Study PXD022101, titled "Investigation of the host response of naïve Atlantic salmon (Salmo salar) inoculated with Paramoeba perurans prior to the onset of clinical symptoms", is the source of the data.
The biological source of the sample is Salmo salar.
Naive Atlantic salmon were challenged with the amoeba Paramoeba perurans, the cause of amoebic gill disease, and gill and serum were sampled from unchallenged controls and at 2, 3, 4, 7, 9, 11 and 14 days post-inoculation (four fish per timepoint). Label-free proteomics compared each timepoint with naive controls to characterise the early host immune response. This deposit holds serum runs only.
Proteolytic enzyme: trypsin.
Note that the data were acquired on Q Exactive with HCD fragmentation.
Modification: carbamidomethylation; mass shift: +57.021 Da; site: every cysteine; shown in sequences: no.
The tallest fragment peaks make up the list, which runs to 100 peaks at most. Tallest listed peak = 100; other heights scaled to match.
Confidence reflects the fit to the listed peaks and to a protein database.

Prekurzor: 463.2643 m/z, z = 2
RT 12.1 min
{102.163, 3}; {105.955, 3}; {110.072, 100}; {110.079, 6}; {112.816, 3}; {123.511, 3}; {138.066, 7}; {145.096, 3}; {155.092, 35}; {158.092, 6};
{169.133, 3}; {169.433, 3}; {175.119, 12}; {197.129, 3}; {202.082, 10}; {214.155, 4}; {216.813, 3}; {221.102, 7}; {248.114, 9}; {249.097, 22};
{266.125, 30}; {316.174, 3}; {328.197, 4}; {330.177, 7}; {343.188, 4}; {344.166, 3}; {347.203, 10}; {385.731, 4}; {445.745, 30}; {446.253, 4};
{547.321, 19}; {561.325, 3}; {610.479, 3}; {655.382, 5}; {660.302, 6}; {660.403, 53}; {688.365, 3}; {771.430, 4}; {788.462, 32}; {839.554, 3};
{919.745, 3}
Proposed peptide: HQITVTAR - very strong
Chemical formula: C39H68N14O12; Calculated mass: 924.5141 Da; Precursor mass error: -0.1 ppm; Explained intensity: 64%; Residues whose order the peaks leave open: T4-V5, T6-A7
Peak identities: 110.07 (immonium H); 158.09 (y1-NH3); 175.12 (y1); 248.11 (b2-H2O); 249.10 (b2-NH3); 266.13 (b2); 330.18 (y3-NH3); 347.20 (y3); 385.73 (y7-H2O++); 547.32 (y5); 660.40 (y6); 771.43 (y7-NH3); 788.46 (y7)